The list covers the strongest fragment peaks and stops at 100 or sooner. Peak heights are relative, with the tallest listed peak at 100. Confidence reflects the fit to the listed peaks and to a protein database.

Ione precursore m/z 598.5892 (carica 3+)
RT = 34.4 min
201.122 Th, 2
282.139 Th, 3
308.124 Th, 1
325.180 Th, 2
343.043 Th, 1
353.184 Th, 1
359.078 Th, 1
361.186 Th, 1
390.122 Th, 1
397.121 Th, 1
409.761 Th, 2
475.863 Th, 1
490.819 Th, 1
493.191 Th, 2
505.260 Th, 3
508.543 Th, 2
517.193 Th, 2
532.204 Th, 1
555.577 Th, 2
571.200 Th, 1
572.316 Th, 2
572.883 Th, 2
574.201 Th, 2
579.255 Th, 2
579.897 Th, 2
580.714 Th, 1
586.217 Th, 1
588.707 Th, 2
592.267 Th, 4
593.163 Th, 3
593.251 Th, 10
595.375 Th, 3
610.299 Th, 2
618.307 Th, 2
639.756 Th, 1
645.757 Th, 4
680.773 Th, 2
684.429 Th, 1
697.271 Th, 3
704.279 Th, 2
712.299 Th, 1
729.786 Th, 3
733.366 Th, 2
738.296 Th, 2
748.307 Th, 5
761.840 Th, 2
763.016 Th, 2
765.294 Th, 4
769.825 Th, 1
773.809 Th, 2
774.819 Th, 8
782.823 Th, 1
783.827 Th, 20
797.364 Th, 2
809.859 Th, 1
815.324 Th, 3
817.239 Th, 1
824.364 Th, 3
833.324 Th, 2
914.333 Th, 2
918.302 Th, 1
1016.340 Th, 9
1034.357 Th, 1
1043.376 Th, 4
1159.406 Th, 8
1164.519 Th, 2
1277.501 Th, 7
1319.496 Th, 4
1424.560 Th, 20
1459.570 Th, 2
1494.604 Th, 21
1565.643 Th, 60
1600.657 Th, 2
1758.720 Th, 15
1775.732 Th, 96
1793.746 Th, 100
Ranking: no confident match
Neutral mass: 1792.746 Da

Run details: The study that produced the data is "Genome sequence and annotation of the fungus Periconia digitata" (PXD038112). The sample derives from Periconia digitata. Sample conditions: strain: Y3 (CNCM I-4278); material: mycelium. Proteins were subjected to digestion with trypsin. Instrument | timsTOF Pro.